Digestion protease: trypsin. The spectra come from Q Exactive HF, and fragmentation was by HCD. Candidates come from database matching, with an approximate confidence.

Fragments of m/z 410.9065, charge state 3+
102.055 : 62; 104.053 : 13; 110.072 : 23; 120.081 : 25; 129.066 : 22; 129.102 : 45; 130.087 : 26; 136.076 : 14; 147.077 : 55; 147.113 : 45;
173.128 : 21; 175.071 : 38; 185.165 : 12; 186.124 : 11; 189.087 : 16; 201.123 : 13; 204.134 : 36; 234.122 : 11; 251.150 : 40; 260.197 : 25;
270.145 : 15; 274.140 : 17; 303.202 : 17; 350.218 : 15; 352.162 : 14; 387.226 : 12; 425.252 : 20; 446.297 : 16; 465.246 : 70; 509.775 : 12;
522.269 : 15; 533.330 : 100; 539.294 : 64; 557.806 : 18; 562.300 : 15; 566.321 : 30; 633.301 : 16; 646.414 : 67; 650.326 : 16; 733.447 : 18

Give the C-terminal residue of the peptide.
That is lysine (K).

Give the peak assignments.
- 147.113: y1 +K
- 204.134: y2 +G
- 303.202: y3 +V
- 509.775: y9(2+)
- 566.321: y10(2+) +L
- 129.102: y1-18
- 130.087: y1-17
- 186.124: y2-18
- 557.806: y10-17(2+)
- 185.165: a2
- 104.053: M immonium

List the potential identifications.
1. VLRLNSNMVGK (confidence 0.99)

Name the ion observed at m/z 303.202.
The m/z 303.202 peak is y3, meaning the last 3 residues (VGK), charge 1+.